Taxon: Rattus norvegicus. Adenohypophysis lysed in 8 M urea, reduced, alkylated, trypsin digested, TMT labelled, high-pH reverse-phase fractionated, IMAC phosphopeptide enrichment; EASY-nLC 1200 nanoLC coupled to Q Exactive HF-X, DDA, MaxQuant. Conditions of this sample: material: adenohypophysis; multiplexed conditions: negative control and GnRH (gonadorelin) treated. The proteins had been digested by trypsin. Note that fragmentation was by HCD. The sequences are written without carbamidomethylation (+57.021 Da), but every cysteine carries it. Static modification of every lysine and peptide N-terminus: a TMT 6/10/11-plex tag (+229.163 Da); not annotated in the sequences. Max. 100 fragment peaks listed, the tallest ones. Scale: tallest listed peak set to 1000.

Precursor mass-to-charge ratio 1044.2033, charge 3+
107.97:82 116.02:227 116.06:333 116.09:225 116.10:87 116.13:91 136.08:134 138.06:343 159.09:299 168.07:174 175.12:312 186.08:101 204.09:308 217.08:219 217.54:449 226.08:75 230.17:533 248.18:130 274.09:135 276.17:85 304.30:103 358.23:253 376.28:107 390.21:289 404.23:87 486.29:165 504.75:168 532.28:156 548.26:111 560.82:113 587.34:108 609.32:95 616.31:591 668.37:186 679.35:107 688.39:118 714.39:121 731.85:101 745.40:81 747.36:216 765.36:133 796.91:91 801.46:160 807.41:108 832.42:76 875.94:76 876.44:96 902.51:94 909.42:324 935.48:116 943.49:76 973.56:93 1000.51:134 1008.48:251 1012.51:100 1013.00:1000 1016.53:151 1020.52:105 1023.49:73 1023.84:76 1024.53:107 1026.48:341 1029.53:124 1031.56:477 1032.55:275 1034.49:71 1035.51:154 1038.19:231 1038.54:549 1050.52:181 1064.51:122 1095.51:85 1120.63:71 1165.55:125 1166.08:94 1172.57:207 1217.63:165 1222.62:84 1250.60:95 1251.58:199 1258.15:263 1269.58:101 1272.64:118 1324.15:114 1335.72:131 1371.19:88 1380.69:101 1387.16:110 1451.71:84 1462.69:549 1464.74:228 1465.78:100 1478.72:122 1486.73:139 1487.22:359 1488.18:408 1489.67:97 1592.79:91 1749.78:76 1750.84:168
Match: QQTTLTEWYSAQENTFKPESQR
Chance of being right: 0.99
Formula: C132[13C]8H214N34[15N]2O45; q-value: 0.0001; Measured neutral mass: 3129.588 Da
Fragment annotation: 136.08 = immonium Y, 159.09 = immonium W, 175.12 = y1, 230.17 = tag ion, 358.23 = b1, 390.21 = y3, 486.29 = b2, 560.82 = y7++, 587.34 = b3, 616.31 = y5, 668.37 = y9++, 688.39 = b4, 796.91 = y11++, 801.46 = b5, 832.42 = y12++, 875.94 = y13++, 876.44 = y13++ isotope, 902.51 = b6, 973.56 = y6, 1031.56 = b7, 1038.19 = parent-H2O+++, 1038.54 = parent-NH3+++, 1050.52 = y15++, 1120.63 = y7, 1165.55 = y17++, 1217.63 = b8, 1258.15 = b17++, 1272.64 = y19++, 1335.72 = y9, 1371.19 = b19++, 1380.69 = b9, 1387.16 = y21++, 1464.74 = y10, 1478.72 = b21++
Another precursor seems to contribute: GESFDSGVSSSIGTEPDSVEQQFGAGATR, charge 3, m/z 1044.49; its peaks: 276.17 = y2, 404.23 = y4, 532.28 = y6, 679.35 = y7, 765.36 = b5, 807.41 = y8, 909.42 = b7, 1008.48 = b8, 1064.51 = y10, 1095.51 = b9, 1269.58 = b11, 1462.69 = y14